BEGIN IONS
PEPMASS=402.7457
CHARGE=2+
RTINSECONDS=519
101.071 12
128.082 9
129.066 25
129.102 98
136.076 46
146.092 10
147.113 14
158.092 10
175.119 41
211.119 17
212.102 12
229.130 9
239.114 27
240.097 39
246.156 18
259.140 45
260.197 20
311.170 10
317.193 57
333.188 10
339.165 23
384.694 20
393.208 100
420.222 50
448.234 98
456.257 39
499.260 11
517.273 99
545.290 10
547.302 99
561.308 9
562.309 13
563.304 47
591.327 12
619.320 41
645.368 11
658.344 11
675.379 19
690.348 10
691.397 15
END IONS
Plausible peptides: {"LKTSDLK": "90%"}
Theoretical neutral mass: 803.4753 Da
Precursor error: +2.0 ppm
Intensity explained: 16%
Bonds covered: 4 of 6
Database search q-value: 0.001
Species: Akkermansia muciniphila
Matched peaks: y1-H2O (129.102) | y1 (147.113) | y2 (260.197) | b5 (545.290) | y5 (563.304) | y6 (691.397)
Likely also present: KAGAAGYAPSASR/3 at m/z 402.88, with y1 (175.119) | y3 (333.188) | y4 (420.222) | b6 (456.257) | y5 (517.273) | b7 (619.320)

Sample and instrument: The sample under study is from Akkermansia muciniphila ATCC BAA-835. Recorded for this sample: strain: MucT (ATCC BAA-835); material: cells; medium: basal medium; treatment: vehicle control; time: 12 h. Enzyme used for proteolysis: trypsin. Fragmentation: HCD; instrument: Orbitrap Exploris 480.